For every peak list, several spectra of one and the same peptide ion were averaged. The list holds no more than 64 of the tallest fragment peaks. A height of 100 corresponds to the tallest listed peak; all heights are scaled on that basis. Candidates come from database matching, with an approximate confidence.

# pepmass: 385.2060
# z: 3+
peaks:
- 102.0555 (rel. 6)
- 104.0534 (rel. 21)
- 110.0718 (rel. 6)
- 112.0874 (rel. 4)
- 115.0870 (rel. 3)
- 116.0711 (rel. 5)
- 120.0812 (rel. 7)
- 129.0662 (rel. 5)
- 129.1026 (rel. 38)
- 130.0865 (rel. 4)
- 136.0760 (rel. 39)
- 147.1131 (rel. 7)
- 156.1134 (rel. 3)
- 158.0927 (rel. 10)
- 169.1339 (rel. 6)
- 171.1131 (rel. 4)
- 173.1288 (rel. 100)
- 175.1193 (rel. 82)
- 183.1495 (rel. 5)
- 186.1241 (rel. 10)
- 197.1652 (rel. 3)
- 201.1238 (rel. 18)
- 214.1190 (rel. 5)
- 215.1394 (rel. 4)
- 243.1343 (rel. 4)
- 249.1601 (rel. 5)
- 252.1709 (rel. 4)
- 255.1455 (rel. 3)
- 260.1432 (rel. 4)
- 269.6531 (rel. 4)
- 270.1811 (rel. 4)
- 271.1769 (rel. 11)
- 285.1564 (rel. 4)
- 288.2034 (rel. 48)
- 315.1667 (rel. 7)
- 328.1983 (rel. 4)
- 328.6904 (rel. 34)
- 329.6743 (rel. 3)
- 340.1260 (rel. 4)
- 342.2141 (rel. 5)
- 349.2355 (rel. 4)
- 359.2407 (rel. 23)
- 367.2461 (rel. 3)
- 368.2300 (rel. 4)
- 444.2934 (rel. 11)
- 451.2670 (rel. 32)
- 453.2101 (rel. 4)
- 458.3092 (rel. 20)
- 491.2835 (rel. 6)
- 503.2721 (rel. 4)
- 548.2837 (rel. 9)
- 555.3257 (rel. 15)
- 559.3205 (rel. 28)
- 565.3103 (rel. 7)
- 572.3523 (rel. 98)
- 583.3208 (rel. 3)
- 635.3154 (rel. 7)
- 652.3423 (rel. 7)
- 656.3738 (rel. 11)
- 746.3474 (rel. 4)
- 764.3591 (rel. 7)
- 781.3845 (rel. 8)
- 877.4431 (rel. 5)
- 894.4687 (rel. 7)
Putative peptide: MKLESNYLR, 0.99
Calculated monoisotopic mass: 1152.5961 Da | Bonds covered: 7 of 8
Assigned peaks: imm(E) at 102.0555, imm(M) at 104.0534, imm(R-17) at 112.0874, imm(Y) at 136.0760, y1-17 at 158.0927, y1 at 175.1193, b2 at 260.1432, y2-17 at 271.1769, y2 at 288.2034, y3 at 451.2670, y8-17^2 at 503.2721, y4-17 at 548.2837, y4 at 565.3103, y5-17 at 635.3154, y5 at 652.3423, y6-17 at 764.3591, y6 at 781.3845, y7-17 at 877.4431, y7 at 894.4687

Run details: The material is from Escherichia coli. Fragmentation method: HCD.